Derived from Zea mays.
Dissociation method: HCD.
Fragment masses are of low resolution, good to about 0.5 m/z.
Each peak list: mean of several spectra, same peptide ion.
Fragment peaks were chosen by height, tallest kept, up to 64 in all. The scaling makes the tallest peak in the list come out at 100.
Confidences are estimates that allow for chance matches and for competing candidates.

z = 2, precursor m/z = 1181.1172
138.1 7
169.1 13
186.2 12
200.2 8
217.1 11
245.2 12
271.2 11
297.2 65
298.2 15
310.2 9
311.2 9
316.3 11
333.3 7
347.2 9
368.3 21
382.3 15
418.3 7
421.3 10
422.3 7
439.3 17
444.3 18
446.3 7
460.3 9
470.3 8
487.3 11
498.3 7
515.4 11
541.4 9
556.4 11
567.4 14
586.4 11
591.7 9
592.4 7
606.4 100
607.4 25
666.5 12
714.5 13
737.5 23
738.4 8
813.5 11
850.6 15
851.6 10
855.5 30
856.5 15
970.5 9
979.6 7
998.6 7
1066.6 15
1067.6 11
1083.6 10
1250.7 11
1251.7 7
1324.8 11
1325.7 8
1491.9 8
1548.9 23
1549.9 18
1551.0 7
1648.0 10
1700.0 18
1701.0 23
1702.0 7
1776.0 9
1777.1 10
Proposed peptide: FPAQAAGAVGGALAISELMPAQYK, 99%
Share of listed intensity explained: 53%
Bonds covered: 16 of 23
Protein match: Aquaporin SIP1-1 (SIP1-1, Q9ATM3)
Position in protein: 100-123
Organism: Zea mays
Order not shown by the fragments: F1-P2, G7-A8, G11-A12, A14-I15, P20-Q22, Y23-K24
Fragment matches: 217.1 (a(2)) | 245.2 (b(2)) | 310.2 (y(2)) | 316.3 (b(3)) | 421.3 (y(3)-NH3) | 444.3 (b(4)) | 487.3 (a(5)) | 498.3 (b(5)-NH3) | 515.4 (b(5)) | 586.4 (b(6)) | 606.4 (y(5)) | 607.4 (y(5) 13C) | 714.5 (b(8)) | 737.5 (y(6)) | 738.4 (y(6) 13C) | 813.5 (b(9)) | 850.6 (y(7)) | 851.6 (y(7) 13C) | 979.6 (y(8)) | 998.6 (b(12)) | 1066.6 (y(9)) | 1067.6 (y(9) 13C) | 1250.7 (y(11)) | 1251.7 (y(11) 13C) | 1491.9 (y(14)) | 1548.9 (y(15)) | 1549.9 (y(15) 13C) | 1648.0 (y(16)) | 1701.0 (y(17)-H2O) | 1776.0 (y(18)) | 1777.1 (y(18) 13C)